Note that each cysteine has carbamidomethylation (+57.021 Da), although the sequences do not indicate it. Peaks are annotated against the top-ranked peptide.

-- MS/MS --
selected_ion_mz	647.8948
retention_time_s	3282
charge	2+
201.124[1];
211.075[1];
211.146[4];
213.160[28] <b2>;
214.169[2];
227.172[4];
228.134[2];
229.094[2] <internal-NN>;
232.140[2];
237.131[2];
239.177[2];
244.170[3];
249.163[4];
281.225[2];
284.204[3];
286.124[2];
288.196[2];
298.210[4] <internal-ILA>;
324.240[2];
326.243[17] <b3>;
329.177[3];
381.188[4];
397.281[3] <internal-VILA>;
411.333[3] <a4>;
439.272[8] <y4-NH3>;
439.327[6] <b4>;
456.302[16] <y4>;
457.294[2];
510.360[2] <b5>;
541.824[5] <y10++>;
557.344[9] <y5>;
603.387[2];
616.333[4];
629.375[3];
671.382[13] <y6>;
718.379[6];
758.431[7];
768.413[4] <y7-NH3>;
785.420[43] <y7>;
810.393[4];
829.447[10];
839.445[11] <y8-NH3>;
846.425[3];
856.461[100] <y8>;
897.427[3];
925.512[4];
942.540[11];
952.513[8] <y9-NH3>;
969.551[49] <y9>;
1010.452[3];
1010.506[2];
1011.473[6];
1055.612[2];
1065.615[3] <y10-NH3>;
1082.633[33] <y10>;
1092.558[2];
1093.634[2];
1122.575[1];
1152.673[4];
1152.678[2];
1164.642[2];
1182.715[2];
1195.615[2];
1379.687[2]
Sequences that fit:
1. LVILANNTPALR | 99%
Chemical formula: C58H103N17O16; Matched intensity: 73%; Backbone bonds with an ion: 7 of 11; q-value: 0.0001

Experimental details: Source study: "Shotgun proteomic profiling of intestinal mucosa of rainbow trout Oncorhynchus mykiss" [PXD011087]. Organism: Oncorhynchus mykiss. Sample conditions: material: posterior intestinal mucosa; treatment: mock exposure (sterile tryptic soya broth); time: 3 days post exposure; extract: FASP tryptic digest. The digest was prepared with trypsin. The spectra were recorded on TripleTOF 5600.